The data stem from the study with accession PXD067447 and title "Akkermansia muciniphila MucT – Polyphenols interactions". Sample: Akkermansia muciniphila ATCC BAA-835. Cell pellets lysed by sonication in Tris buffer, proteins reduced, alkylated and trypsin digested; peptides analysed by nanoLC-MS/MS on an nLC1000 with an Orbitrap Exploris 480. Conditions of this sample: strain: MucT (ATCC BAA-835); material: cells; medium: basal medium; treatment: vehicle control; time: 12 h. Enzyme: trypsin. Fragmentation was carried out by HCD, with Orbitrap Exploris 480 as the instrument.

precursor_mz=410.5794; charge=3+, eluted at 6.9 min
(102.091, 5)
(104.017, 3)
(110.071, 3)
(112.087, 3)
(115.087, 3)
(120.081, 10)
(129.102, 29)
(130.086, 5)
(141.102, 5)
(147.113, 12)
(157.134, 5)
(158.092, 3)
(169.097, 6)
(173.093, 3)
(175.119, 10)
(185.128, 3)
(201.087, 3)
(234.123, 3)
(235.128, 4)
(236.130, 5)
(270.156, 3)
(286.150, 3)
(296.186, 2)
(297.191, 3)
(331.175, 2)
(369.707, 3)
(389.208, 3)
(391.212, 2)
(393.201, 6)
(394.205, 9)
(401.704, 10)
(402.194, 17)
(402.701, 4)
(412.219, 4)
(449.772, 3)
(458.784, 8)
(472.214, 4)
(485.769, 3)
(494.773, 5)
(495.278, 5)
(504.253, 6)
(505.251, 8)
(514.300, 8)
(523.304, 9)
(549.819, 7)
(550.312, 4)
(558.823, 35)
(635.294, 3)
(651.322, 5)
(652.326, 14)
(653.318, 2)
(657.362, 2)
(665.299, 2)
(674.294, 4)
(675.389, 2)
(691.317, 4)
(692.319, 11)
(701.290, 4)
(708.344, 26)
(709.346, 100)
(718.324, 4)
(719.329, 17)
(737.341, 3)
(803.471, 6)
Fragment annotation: 112.087 is imm. R-NH3 | 129.102 is y1-H2O+ | 130.086 is y1-NH3+ | 147.113 is y1+ | 157.134 is a2+ | 185.128 is b2+ | 449.772 is y7-H2O++ | 458.784 is y7++ | 514.300 is y8-H2O++ | 523.304 is y8++ | 549.819 is y9-H2O++ | 550.312 is y9-NH3++ | 558.823 is y9++ | 657.362 is y5-H2O+ | 803.471 is y6+
What it could be:
  IAEIKERKDK (prob. 99%)
PTMs: none | Elemental formula: C53H96N16O17 | Calculated monoisotopic mass: 1228.7139 Da | Bond coverage: 5 of 9 | From protein: ATPase AAA-2 domain protein (Amuc_0059, B2ULB6) | Species: Akkermansia muciniphila | Neutral mass: 1228.716 Da